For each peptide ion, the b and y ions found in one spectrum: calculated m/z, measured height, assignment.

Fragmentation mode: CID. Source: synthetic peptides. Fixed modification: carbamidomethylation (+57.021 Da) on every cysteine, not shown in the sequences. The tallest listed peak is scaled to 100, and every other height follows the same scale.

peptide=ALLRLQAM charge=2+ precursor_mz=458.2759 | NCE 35
150.0583 : 34 = y1
185.1284 : 22 = b2
221.0954 : 53 = y2
227.6604 : 4 = b4²⁺
284.2025 : 1 = b5²⁺
298.2125 : 6 = b3
309.6732 : 3 = y5²⁺
348.2318 : 8 = b6²⁺
349.1540 : 8 = y3
366.2153 : 17 = y6²⁺
383.7503 : 77 = b7²⁺
422.7573 : 15 = y7²⁺
454.3136 : 2 = b4
567.3977 : 14 = b5
618.3392 : 18 = y5
695.4563 : 100 = b6
731.4233 : 59 = y6
766.4934 : 82 = b7

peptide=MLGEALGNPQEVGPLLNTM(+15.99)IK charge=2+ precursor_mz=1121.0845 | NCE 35
407.2323 : 2 = y3
431.1959 : 1 = b4
502.2330 : 3 = b5
508.2799 : 4 = y4
615.3171 : 5 = b6
615.8417 : 2 = y11²⁺
622.3229 : 10 = y5
672.3385 : 3 = b7
679.8710 : 2 = y12²⁺
728.3974 : 4 = y13²⁺
735.4069 : 8 = y6
785.4189 : 3 = y14²⁺
786.3815 : 13 = b8
848.4910 : 2 = y7
870.4717 : 4 = y16²⁺
883.4342 : 2 = b9
905.9902 : 6 = y17²⁺
945.5438 : 21 = y8
970.5115 : 2 = y18²⁺
999.0222 : 6 = y19²⁺
1002.5652 : 100 = y9
1011.4928 : 6 = b10
1055.5643 : 3 = y20²⁺
1101.6337 : 24 = y10
1140.5354 : 6 = b11
1230.6763 : 11 = y11
1239.6038 : 35 = b12
1296.6252 : 9 = b13
1358.7349 : 2 = y12
1393.6780 : 1 = b14
1455.7876 : 70 = y13
1506.7621 : 4 = b15
1569.8304 : 9 = y14
1619.8462 : 6 = b16
1626.8519 : 19 = y15
1733.8890 : 2 = b17
1739.9360 : 4 = y16

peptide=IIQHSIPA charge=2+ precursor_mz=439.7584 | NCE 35
187.1077 : 71 = y2
227.1754 : 2 = b2
326.6743 : 1 = y6²⁺
395.2345 : 12 = b7²⁺
579.3250 : 1 = b5
652.3413 : 4 = y6
692.4090 : 100 = b6

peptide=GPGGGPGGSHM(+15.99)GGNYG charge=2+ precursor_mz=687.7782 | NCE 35
212.1030 : 2 = b3
239.1026 : 5 = y2
269.1244 : 7 = b4
326.1459 : 16 = b5
353.1456 : 3 = y3
410.1670 : 2 = y4
423.1987 : 4 = b6
448.1718 : 2 = y9²⁺
454.6876 : 4 = b11²⁺
467.1885 : 3 = y5
480.2201 : 8 = b7
511.7091 : 3 = b13²⁺
525.2089 : 9 = y11²⁺
537.2416 : 9 = b8
553.7196 : 8 = y12²⁺
568.7305 : 63 = b14²⁺
582.2303 : 4 = y13²⁺
610.7411 : 16 = y14²⁺
614.2239 : 9 = y6
624.2736 : 8 = b9
650.2622 : 100 = b15²⁺
659.2675 : 15 = y15²⁺
751.2828 : 5 = y7
761.3325 : 16 = b10
838.3148 : 10 = y8
895.3363 : 10 = y9
908.3679 : 18 = b11
952.3577 : 4 = y10
965.3894 : 9 = b12
1022.4108 : 9 = b13
1049.4105 : 33 = y11
1106.4320 : 7 = y12
1136.4537 : 8 = b14
1163.4535 : 3 = y13
1220.4749 : 8 = y14

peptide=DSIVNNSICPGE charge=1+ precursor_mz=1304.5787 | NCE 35
462.1653 : 34 = y4
529.2617 : 1 = b5
575.2494 : 4 = y5
643.3046 : 4 = b6
662.2814 : 4 = y6
730.3366 : 9 = b7
776.3243 : 9 = y7
843.4207 : 21 = b8
890.3672 : 23 = y8
989.4357 : 16 = y9
1003.4513 : 100 = b9
1100.5040 : 1 = b10
1102.5198 : 4 = y10
1157.5255 : 16 = b11
1189.5518 : 4 = y11

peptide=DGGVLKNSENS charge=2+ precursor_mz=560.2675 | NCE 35
220.0928 : 12 = y2
230.0771 : 18 = b3
329.1456 : 33 = b4
436.1674 : 4 = y4
442.2296 : 25 = b5
445.7325 : 4 = y8²⁺
474.2433 : 4 = y9²⁺
502.7540 : 6 = y10²⁺
507.7462 : 100 = b10²⁺
678.3053 : 29 = y6
684.3675 : 6 = b7
771.3995 : 10 = b8
791.3893 : 71 = y7
890.4578 : 4 = y8
900.4421 : 43 = b9

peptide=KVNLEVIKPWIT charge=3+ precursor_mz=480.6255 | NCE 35
342.2136 : 2 = b3
379.2340 : 2 = y6²⁺
398.7500 : 1 = b7²⁺
428.7682 : 3 = y7²⁺
455.2976 : 2 = b4
462.7975 : 3 = b8²⁺
516.2817 : 2 = y4
584.3402 : 7 = b5
604.3635 : 12 = b10²⁺
644.3766 : 3 = y5
660.9055 : 100 = b11²⁺
683.4086 : 8 = b6
757.4607 : 2 = y6
796.4927 : 21 = b7

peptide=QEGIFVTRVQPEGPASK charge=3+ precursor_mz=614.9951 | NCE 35
258.1085 : 2 = b2
343.1794 : 5 = y7²⁺
428.2140 : 4 = b4
456.7429 : 2 = y9²⁺
459.2562 : 5 = y5
515.7877 : 1 = b9²⁺
534.7935 : 6 = y10²⁺
575.2824 : 2 = b5
579.8170 : 3 = b10²⁺
585.3173 : 25 = y11²⁺
634.8515 : 24 = y12²⁺
685.3515 : 26 = y7
708.3857 : 100 = y13²⁺
764.9277 : 3 = y14²⁺
793.4385 : 29 = y15²⁺
813.4101 : 3 = y8
848.9363 : 4 = b16²⁺
912.4785 : 2 = y9

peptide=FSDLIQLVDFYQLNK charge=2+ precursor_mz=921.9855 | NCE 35
261.1557 : 2 = y2
350.1347 : 11 = b3
374.2398 : 14 = y3
463.2187 : 16 = b4
464.2322 : 4 = y7²⁺
502.2984 : 28 = y4
576.3028 : 30 = b5
665.3617 : 38 = y5
690.8797 : 4 = y11²⁺
704.3614 : 24 = b6
804.9352 : 4 = y13²⁺
812.4301 : 37 = y6
817.4454 : 52 = b7
927.4570 : 14 = y7
1026.5255 : 100 = y8
1031.5408 : 17 = b9
1139.6095 : 60 = y9
1178.6093 : 19 = b10
1267.6681 : 98 = y10
1341.6725 : 25 = b11
1380.7522 : 22 = y11
1469.7311 : 14 = b12
1493.8362 : 2 = y12
1582.8152 : 17 = b13
1696.8582 : 10 = b14

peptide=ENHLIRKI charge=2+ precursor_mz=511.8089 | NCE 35
244.0928 : 1 = b2
260.1969 : 5 = y2
381.1517 : 16 = b3
382.2141 : 6 = b6²⁺
390.2661 : 62 = y6²⁺
416.2980 : 23 = y3
446.2616 : 69 = b7²⁺
447.2876 : 34 = y7²⁺
494.2358 : 100 = b4
529.3820 : 38 = y4
607.3198 : 6 = b5
642.4661 : 28 = y5
763.4210 : 7 = b6
779.5250 : 10 = y6
891.5159 : 1 = b7

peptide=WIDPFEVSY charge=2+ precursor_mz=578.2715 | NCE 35
182.0812 : 26 = y1
269.1132 : 63 = y2
300.1707 : 3 = b2
368.1816 : 50 = y3
415.1976 : 12 = b3
497.2242 : 18 = y4
512.2504 : 3 = b4
644.2926 : 2 = y5
659.3188 : 17 = b5
741.3454 : 12 = y6
788.3614 : 90 = b6
856.3723 : 2 = y7
887.4298 : 100 = b7
974.4618 : 45 = b8

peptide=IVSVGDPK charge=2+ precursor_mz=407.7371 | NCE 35
147.1128 : 1 = y1
213.1598 : 35 = b2
244.1656 : 30 = y2
300.1918 : 3 = b3
359.1925 : 3 = y3
399.2602 : 9 = b4
416.2140 : 5 = y4
515.2824 : 4 = y5
571.3086 : 23 = b6
602.3144 : 100 = y6
701.3828 : 3 = y7

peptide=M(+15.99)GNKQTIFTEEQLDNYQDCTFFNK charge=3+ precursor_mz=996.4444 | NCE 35
395.1998 : 3 = b7²⁺
408.2242 : 41 = y3
447.2020 : 2 = b4
466.2025 : 2 = y7²⁺
519.2579 : 3 = b9²⁺
530.2318 : 6 = y8²⁺
555.2925 : 46 = y4
575.2606 : 15 = b5
583.7792 : 4 = b10²⁺
611.7635 : 10 = y9²⁺
648.3005 : 16 = b11²⁺
656.3402 : 48 = y5
668.7850 : 4 = y10²⁺
676.3083 : 13 = b6
712.3297 : 46 = b12²⁺
726.2985 : 10 = y11²⁺
768.8718 : 34 = b13²⁺
782.8405 : 17 = y12²⁺
789.3923 : 58 = b7
816.3709 : 41 = y6
826.3853 : 49 = b14²⁺
846.8698 : 11 = y13²⁺
883.4067 : 38 = b15²⁺
911.3911 : 23 = y14²⁺
931.3978 : 98 = y7
936.4608 : 56 = b8
964.9384 : 100 = b16²⁺
975.9124 : 28 = y15²⁺
1026.4362 : 10 = y16²⁺
1028.9677 : 16 = b17²⁺
1037.5084 : 30 = b9
1059.4564 : 76 = y8
1086.4811 : 39 = b18²⁺
1099.9705 : 33 = y17²⁺
1156.5125 : 10 = y18²⁺
1166.5510 : 49 = b10
1217.0203 : 53 = b20²⁺
1222.5198 : 36 = y9
1271.0656 : 4 = y20²⁺
1290.5544 : 76 = b21²⁺
1295.5936 : 20 = b11
1335.1130 : 5 = y21²⁺
1336.5626 : 40 = y10
1364.0887 : 69 = b22²⁺
1421.1102 : 53 = b23²⁺
1423.6522 : 17 = b12
1451.5896 : 48 = y11
1536.7363 : 5 = b13
1564.6737 : 13 = y12
1651.7632 : 6 = b14
1692.7323 : 2 = y13
1928.8695 : 1 = b16
1950.8174 : 2 = y15